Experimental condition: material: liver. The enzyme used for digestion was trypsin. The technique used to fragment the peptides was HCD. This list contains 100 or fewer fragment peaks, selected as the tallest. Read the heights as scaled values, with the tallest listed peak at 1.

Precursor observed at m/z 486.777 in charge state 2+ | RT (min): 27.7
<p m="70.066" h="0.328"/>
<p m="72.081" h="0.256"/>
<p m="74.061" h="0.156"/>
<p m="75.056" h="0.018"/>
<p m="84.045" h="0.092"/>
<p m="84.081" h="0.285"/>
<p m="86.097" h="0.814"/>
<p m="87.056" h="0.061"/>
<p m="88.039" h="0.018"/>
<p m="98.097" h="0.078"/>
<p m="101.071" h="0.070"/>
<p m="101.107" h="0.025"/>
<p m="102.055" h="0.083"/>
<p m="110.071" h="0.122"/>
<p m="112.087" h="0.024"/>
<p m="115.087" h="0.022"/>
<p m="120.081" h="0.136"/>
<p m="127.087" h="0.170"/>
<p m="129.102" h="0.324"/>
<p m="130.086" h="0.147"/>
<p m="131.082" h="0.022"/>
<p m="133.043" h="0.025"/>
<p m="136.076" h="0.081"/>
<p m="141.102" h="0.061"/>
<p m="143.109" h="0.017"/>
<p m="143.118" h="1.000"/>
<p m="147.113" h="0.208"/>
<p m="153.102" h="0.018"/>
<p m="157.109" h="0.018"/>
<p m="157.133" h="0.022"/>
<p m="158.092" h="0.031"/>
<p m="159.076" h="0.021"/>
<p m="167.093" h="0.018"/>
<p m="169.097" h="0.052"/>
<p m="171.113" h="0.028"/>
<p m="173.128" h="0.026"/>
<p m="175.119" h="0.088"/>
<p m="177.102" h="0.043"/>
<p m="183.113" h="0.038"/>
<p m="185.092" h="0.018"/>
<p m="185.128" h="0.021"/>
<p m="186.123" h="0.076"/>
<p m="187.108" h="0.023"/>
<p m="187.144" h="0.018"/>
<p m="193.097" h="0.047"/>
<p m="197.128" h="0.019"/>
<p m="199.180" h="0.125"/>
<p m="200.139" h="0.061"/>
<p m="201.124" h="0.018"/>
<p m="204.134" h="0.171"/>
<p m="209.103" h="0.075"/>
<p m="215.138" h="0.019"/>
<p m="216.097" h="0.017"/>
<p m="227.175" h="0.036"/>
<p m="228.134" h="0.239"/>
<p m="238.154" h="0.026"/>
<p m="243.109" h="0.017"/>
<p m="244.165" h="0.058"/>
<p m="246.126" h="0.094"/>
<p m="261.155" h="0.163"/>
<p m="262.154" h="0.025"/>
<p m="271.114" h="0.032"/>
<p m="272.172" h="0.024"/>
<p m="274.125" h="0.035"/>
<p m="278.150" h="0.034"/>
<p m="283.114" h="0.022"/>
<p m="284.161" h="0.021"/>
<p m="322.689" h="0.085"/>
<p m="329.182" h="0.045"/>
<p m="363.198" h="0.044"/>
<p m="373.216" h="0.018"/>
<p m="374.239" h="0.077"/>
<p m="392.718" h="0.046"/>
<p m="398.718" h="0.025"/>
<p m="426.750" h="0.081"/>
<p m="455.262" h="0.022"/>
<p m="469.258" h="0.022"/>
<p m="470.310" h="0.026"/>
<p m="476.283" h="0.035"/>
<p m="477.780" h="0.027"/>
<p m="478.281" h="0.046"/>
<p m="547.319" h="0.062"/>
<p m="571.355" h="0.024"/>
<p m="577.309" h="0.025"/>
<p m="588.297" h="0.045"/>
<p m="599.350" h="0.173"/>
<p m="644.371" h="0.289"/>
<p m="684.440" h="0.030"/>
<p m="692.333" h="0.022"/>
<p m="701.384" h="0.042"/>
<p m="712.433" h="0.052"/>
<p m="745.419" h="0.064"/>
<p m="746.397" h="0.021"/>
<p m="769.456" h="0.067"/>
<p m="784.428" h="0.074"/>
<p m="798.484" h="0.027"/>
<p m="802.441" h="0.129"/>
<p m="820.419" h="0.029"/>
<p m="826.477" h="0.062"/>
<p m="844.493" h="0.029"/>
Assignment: [Carbamidomethyl]-LGTPALTSR (0.80)
Neutral mass: 971.539 Da
Explained peaks: 175.12 (y1), 262.15 (y2), 363.20 (y3), 476.28 (y4), 547.32 (y5), 644.37 (y6), 322.69 (y6 2+), 745.42 (y7), 373.22 (y7 2+), 802.44 (y8), 171.11 (b1), 228.13 (b2), 329.18 (b3), 157.11 (y1-H2O), 158.09 (y1-NH3), 784.43 (y8-H2O), 392.72 (y8-H2O 2+), 143.12 (a1), 200.14 (a2), 131.08 (internal GT-CO), 141.10 (internal PA-CO), 157.13 (internal AL-CO), 159.08 (internal GT), 169.10 (internal PA), 185.13 (internal AL), 187.14 (internal LT-CO), 197.13 (internal LT-H2O), 215.14 (internal LT), 70.07 (immonium P), 74.06 (immonium T), 86.10 (immonium L/I), 112.09 (immonium R-NH3)